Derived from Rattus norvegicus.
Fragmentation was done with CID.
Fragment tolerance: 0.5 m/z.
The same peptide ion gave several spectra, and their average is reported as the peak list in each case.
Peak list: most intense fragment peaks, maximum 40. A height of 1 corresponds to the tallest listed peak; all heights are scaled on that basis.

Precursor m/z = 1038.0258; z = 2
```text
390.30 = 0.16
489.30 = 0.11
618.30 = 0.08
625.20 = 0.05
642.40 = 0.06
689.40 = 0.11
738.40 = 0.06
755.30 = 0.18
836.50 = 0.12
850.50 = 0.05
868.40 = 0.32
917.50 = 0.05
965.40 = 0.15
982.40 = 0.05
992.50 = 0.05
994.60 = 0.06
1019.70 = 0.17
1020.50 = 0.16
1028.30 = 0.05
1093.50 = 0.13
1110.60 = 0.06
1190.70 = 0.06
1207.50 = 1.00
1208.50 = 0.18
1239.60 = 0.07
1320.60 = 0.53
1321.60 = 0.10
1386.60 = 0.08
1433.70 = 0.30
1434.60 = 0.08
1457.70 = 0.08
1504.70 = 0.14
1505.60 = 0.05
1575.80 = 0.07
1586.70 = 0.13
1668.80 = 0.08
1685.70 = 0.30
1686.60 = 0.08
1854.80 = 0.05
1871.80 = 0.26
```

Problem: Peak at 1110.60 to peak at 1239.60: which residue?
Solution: Between the peaks lies a gap of 129.00, matching glutamate (E), for which the residue mass is 129.04.

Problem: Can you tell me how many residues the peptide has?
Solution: The peptide has 18 residues.

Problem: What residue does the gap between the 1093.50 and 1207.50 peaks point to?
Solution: The two peaks differ by 114.00; this matches asparagine (N), residue mass 114.04.

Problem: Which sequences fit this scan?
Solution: LQEEAALINQEFAEVWGK (0.99)

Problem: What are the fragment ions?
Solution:
1207.50 → y10
1320.60 → y11
868.40 → b8
1685.70 → b15
1433.70 → y12
1871.80 → b16
755.30 → b7
1208.50 → y10 M+1
390.30 → y3
965.40 → y8
1504.70 → y13
1586.70 → b14
1093.50 → y9
836.50 → y7
689.40 → y6
489.30 → y4
1321.60 → y11 M+1
1434.60 → y12 M+1
618.30 → y5
1386.60 → b12
1668.80 → b15-NH3
1457.70 → b13
1686.60 → b15 M+1
1239.60 → b11
1575.80 → y14
642.40 → b6
1110.60 → b10
738.40 → b7-NH3
850.50 → b8-H2O
982.40 → b9
917.50 → y16(2+)
1505.60 → y13 M+1
1854.80 → b16-NH3
625.20 → b6-NH3

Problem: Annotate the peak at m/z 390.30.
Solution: m/z 390.30: y3, the last 3 residues (WGK), charge 1+.

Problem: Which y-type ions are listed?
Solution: y3, y4, y5, y6, y7, y8, y9, y10, y11, y12, y13, y14 and y16.

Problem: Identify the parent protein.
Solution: Angiotensin-converting enzyme (Ace, P47820), residues 88 to 105.

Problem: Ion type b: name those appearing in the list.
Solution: b6, b7, b8, b9, b10, b11, b12, b13, b14, b15 and b16.